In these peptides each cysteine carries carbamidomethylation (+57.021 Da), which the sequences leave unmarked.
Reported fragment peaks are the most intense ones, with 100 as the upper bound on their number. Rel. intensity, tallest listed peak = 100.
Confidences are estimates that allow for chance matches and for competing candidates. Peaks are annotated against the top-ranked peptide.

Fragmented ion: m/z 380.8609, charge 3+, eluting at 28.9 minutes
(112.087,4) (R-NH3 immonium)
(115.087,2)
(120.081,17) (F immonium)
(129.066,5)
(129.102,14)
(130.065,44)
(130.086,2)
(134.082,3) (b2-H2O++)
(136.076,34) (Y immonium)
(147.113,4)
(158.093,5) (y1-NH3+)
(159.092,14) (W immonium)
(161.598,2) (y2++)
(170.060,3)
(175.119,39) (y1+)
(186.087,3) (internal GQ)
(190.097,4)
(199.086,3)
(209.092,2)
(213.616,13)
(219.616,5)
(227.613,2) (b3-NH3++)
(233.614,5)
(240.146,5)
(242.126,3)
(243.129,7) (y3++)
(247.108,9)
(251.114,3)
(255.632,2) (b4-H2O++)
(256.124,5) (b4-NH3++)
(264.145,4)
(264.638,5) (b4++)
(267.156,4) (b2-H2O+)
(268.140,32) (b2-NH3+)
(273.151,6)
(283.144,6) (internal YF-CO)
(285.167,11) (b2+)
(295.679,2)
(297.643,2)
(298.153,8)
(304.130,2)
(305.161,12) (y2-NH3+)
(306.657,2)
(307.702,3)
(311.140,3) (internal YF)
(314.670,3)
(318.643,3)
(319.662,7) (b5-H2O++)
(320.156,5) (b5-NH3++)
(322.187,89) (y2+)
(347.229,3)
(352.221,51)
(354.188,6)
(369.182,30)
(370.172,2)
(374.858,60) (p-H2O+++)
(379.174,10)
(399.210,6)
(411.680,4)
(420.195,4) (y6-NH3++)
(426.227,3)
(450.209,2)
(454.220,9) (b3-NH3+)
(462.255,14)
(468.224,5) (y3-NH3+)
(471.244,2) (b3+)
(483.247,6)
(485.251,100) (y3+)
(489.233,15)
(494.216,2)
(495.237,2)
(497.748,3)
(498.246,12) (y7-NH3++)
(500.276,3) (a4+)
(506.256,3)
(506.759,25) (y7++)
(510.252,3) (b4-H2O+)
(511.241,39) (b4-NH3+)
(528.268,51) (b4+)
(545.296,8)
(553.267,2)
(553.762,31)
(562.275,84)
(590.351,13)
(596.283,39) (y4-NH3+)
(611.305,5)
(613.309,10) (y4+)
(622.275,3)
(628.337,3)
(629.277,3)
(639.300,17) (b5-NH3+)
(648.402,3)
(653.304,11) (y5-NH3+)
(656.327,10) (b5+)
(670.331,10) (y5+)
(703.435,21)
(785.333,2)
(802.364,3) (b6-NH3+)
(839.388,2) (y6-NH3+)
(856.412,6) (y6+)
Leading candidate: QRWGQYFR
ID confidence: 0.99
PTMs: none | Monoisotopic mass: 1139.5625 Da | Bonds covered: 7 of 7 | Precursor neutral mass: 1139.561 Da

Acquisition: Conditions of this sample: run type: standard. Ion dissociation was performed by HCD. The sample consists of synthetic peptides.